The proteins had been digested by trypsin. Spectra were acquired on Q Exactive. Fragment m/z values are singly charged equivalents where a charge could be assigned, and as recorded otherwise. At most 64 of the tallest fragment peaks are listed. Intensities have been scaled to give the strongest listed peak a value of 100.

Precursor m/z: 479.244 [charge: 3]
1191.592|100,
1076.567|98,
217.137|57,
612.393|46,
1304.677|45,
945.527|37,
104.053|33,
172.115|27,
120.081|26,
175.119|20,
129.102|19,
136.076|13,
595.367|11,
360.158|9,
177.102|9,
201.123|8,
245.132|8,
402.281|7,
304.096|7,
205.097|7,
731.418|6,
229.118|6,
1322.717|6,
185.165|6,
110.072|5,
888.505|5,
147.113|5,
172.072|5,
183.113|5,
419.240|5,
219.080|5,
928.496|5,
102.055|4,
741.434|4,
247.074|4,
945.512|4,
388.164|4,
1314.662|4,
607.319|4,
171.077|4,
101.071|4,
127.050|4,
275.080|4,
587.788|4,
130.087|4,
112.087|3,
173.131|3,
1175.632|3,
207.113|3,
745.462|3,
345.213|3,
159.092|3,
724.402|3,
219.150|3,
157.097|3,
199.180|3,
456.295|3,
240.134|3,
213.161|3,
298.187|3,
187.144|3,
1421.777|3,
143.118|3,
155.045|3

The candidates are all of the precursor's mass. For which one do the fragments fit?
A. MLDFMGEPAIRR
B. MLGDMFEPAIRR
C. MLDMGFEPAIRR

C = MLDMGFEPAIRR.

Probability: 99%
Identified fragments: 102.055 = imm E; 104.053 = imm M; 112.087 = imm R-NH3; 120.081 = imm F; 175.119 = y1+; 177.102 = internal-GF-CO; 201.123 = internal-LD-CO; 205.097 = internal-GF; 217.137 = a2+; 219.080 = internal-DM-CO; 229.118 = internal-LD; 245.132 = b2+; 247.074 = internal-DM; 298.187 = y5-NH3++; 304.096 = internal-DMG; 360.158 = b3+; 587.788 = y10-NH3++; 595.367 = y5-NH3+; 612.393 = y5+; 741.434 = y6+; 888.505 = y7+; 928.496 = y8-NH3+; 945.527 = y8+; 1076.567 = y9+; 1191.592 = y10+; 1304.677 = y11+